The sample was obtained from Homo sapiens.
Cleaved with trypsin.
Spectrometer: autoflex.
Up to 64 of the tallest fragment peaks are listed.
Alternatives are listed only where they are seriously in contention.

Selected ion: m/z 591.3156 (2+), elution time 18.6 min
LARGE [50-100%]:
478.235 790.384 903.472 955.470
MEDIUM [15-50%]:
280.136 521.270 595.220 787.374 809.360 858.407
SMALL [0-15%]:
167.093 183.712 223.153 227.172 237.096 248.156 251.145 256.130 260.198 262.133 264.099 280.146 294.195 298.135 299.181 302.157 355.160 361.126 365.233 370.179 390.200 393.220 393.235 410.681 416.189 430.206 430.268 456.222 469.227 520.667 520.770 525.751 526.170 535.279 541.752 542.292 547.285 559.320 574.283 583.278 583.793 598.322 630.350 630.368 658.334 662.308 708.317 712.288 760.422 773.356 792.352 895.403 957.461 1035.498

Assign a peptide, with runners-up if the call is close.
  LLPAEHC(cam)ITK [99%]

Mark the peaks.
- y2, 248.16
- y4, 521.27
- y5, 658.33
- y6, 787.37
- y7, 858.41
- y8, 955.47
- y8^2+, 478.24
- b2, 227.17
- y8-H2O^2+, 469.23
- int(PAE), 298.14
Probable second peptide in the scan: AAHLC(cam)AEAALR (2+), giving b3 280.14, b4 393.22, y5 559.32, y6 630.35, y7 790.38, b9 895.40